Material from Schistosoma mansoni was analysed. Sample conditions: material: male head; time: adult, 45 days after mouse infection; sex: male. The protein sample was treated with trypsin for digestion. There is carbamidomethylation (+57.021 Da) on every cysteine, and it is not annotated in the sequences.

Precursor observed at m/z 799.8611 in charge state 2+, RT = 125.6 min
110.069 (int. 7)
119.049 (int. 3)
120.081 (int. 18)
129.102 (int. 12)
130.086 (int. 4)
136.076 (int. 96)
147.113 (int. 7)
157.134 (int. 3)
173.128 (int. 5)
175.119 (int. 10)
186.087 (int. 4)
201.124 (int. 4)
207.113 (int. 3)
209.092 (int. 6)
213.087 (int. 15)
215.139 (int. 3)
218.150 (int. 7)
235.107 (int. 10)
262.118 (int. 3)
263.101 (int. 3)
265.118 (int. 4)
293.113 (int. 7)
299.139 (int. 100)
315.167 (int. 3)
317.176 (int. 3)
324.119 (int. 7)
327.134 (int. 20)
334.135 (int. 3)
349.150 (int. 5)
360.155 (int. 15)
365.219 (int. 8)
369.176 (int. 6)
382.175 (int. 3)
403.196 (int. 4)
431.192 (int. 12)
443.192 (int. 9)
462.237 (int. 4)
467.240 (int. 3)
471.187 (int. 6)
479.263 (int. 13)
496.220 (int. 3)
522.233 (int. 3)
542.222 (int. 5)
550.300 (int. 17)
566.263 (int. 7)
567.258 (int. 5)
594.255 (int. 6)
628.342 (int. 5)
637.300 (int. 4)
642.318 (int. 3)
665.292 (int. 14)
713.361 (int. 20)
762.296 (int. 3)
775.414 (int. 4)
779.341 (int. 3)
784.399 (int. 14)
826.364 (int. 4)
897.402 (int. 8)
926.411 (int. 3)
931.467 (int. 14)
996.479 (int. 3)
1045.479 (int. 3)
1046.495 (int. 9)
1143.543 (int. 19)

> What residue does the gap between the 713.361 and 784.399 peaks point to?
Subtraction gives 71.038, which matches the residue mass of alanine (A) (71.037).

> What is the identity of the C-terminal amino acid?
K, that is, lysine.

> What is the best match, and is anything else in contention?
YYEPDFAYANFAK (99%)

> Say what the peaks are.
147.113 y1, 218.150 y2, 365.219 y3, 479.263 y4, 550.300 y5, 713.361 y6, 784.399 y7, 931.467 y8, 1046.495 y9, 1143.543 y10, 327.134 b2, 129.102 y1-H2O, 130.086 y1-NH3, 201.124 y2-NH3, 462.237 y4-NH3, 299.139 a2, 186.087 internal-AN, 207.113 internal-AY-CO, 213.087 internal-PD, 235.107 internal-AY, 262.118 internal-NF, 263.101 internal-DF, 265.118 internal-YE-CO, 293.113 internal-YE, 349.150 internal-YAN, 360.155 internal-PDF, 382.175 internal-FAY, 431.192 internal-PDFA, 496.220 internal-YANF, 594.255 internal-PDFAY, 665.292 internal-PDFAYA, 120.081 Imm-F, 136.076 Imm-Y

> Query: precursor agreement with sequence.
Theory gives m/z 799.8617; the error is then -0.8 ppm.

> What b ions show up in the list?
b2.